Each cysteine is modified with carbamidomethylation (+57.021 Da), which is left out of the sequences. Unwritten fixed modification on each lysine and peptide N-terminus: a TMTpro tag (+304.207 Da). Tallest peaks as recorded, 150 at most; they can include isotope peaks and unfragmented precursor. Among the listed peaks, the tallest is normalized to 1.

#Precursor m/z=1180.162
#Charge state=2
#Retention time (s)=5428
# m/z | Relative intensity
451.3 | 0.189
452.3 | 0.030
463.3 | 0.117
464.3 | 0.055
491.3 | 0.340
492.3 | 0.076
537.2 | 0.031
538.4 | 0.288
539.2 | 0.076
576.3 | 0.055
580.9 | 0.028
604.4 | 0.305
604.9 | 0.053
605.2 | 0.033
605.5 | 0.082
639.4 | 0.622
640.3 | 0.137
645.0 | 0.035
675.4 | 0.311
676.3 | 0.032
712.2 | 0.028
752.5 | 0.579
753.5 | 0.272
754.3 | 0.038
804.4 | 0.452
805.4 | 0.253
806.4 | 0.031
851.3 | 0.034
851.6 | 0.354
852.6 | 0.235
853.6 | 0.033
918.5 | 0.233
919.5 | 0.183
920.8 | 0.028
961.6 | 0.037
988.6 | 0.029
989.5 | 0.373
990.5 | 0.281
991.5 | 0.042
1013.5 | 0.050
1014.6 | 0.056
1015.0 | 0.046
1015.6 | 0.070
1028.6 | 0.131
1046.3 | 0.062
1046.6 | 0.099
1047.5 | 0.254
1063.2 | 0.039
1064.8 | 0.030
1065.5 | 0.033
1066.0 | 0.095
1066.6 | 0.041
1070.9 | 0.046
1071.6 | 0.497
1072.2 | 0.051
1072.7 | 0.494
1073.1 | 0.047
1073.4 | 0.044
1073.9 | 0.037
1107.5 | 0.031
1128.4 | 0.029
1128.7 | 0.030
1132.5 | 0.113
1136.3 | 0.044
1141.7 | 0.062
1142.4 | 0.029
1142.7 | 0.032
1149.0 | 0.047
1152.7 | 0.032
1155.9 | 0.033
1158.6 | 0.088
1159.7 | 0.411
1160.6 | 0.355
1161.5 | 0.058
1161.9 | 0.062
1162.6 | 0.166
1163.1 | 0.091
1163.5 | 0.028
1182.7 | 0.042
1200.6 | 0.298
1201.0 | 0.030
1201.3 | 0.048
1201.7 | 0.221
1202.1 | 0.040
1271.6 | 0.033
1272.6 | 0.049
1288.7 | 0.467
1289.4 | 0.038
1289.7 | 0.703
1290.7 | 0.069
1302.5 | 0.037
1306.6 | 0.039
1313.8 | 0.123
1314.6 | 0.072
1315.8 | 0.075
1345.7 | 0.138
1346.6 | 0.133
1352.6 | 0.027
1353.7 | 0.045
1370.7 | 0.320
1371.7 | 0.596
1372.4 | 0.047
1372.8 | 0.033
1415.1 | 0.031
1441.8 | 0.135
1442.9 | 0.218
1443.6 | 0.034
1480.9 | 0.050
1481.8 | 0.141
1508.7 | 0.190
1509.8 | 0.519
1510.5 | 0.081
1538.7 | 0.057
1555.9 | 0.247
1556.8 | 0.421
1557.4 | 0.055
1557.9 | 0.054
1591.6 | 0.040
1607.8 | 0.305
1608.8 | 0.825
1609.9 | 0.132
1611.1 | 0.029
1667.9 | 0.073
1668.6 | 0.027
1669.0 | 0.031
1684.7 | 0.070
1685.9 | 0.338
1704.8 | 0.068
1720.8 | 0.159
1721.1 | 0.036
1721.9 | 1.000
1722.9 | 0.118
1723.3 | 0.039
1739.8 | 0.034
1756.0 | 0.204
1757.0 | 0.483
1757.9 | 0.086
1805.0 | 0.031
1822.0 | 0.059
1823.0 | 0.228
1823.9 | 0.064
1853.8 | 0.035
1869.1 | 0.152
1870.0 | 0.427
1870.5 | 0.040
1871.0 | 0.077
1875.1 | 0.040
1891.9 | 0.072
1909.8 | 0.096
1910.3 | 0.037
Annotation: y1 = 451.3, y2 = 538.4, y3 = 639.4, y4 = 752.5, y5 = 851.6, y6 = 1014.6, y7 = 1071.6, y8 = 1200.6, y9 = 1313.8, y10 = 1370.7, y11 = 1441.8, y12 = 1555.9, y14 = 1756.0, y15 = 1869.1, b1 = 491.3, b2 = 604.4, b3 = 675.4, b4 = 804.4, b5 = 918.5, b6 = 989.5, b7 = 1046.6, b8 = 1159.7, b9 = 1288.7, b10 = 1345.7, b11 = 1508.7, b12 = 1607.8, b14 = 1822.0, y8-H2O = 1182.7, y13-NH3 = 1667.9, b7-H2O = 1028.6, b8-H2O = 1141.7, b14-NH3 = 1805.0, b15-NH3 = 1891.9, a1 = 463.3, a2 = 576.3, a6 = 961.6, y1 13C = 452.3, b1 13C = 492.3, y3 13C = 640.3, b3 13C = 676.3, y4 13C = 753.5, b4 13C = 805.4, y5 13C = 852.6, b6 13C = 990.5, b8 13C = 1160.6, y9 13C = 1314.6, b10 13C = 1346.6
Putative peptide: WIAENAGLEGYVITSK 0.99
PTMs: only the fixed ones; Bond coverage: 15 of 15; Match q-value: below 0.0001; Species: Streptomyces formicae; Precursor neutral mass: 2358.309 Da

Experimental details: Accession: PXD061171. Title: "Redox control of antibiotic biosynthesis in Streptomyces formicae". Source species: Streptomyces formicae. Recorded for this sample: material: whole-cell biomass; medium: SFM agar; time: 5 days growth. Proteolysis: trypsin. Fragment spectra were generated by CID and measured on Orbitrap Eclipse. Fragment m/z values are accurate only to about 0.5.